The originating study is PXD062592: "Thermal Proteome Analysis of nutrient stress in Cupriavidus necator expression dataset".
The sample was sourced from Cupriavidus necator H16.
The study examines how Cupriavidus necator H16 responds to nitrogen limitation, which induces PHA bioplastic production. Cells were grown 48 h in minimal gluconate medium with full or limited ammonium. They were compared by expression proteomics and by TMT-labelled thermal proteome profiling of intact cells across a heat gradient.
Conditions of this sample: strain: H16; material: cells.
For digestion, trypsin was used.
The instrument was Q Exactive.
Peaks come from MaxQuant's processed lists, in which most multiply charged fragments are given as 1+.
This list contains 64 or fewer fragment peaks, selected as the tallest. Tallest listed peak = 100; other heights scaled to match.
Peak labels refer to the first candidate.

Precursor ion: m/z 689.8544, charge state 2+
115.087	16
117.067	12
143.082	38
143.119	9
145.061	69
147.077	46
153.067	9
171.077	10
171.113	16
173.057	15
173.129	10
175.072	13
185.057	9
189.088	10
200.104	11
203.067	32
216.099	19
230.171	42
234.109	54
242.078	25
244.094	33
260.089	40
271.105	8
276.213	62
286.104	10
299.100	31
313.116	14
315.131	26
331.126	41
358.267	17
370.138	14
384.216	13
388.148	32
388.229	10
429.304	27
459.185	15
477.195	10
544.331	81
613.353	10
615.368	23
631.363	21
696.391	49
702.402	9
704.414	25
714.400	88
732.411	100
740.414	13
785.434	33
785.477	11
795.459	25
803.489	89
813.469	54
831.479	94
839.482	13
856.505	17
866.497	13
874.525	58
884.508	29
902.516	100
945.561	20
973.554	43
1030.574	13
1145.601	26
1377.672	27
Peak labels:
- 147.077: y2 +GA
- 234.109: y3 +S
- 477.195: y6 +AGD
- 429.304: b2 +K[+229.1629]A
- 544.331: b3 +D
- 631.363: b4 +S
- 732.411: b5 +T
- 831.479: b6 +V
- 902.516: b7 +A
- 973.554: b8 +A
- 1030.574: b9 +G
- 1145.601: b10 +D
- 216.099: y3-H2O
- 331.126: y4-H2O
- 388.148: y5-H2O
- 459.185: y6-H2O
- 613.353: b4-H2O
- 714.400: b5-H2O
- 813.469: b6-H2O
- 884.508: b7-H2O
- 704.414: a5
- 803.489: a6
- 874.525: a7
- 945.561: a8
- 115.087: internal-AA-CO
- 117.067: internal-SG-CO
- 143.082: internal-AA
- 143.119: internal-VA-CO
- 145.061: internal-SG
- 171.077: internal-ST-H2O
- 171.113: internal-VA
- 173.057: internal-GD
- 175.072: internal-DS-CO
- 185.057: internal-DS-H2O
- 189.088: internal-ST
- 200.104: internal-AAG
- 203.067: internal-DS
- 242.078: internal-GDS-H2O
- 244.094: internal-AGD
- 260.089: internal-GDS
- 315.131: internal-AAGD
- 230.171: cleaved tag
Best match: K[+229.1629]ADSTVAAGDSGA, probability 0.99
Modified residues: a TMT 6/10/11-plex tag on K1
Formula: C53[13C]4H96N15[15N]O23
Theoretical neutral mass: 1377.6939 Da
Precursor mass error: +0.3 ppm
Intensity explained: 78%
Cleavages seen: 10 of 12
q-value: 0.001
Order taken from the database: K1-A2, G12-A13